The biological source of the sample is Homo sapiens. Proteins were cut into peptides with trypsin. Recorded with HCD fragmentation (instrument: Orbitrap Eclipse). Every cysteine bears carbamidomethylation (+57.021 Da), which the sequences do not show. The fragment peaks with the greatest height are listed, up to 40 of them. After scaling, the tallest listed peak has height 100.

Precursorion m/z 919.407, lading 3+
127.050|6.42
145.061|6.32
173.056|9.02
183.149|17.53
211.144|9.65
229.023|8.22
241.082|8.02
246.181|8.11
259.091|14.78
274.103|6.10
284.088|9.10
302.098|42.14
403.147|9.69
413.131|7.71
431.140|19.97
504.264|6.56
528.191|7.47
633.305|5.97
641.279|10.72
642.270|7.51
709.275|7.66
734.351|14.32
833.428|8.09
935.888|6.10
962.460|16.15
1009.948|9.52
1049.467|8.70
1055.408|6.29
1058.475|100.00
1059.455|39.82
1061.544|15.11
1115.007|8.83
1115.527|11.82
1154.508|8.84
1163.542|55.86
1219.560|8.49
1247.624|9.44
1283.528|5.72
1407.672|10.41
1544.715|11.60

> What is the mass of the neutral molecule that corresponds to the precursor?
2755.199 Da, calculated as (m/z − 1.00728) × 3.

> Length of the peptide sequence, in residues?
It contains 24 residues.

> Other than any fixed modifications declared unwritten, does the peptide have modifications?
Yes. Modification(s): deamidation on N1.

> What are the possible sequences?
N[Deamidated]GEEPLPSEEEHCSVVEVTEEEVK
Estimated confidence: very strong

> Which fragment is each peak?
1058.475 = y18++, 1163.542 = y20++, 302.098 = b3, 431.140 = b4, 183.149 = internal PL-CO, 962.460 = y8, 1061.544 = y9, 259.091 = internal EE, 734.351 = y6, 1544.715 = y13, 641.279 = b6, 1407.672 = y12, 403.147 = a4, 211.144 = internal PL, 1009.948 = y17++, 1247.624 = y11, 284.088 = b3-H2O, 173.056 = b2, 1115.007 = y19++, 1049.467 = y18-H2O++, 1219.560 = y21-NH3++, 246.181 = y2, 833.428 = y7, 241.082 = internal EE-H2O, 413.131 = b4-H2O, 709.275 = internal PSEEEH, 528.191 = b5, 504.264 = y4, 145.061 = a2, 274.103 = a3, 633.305 = y5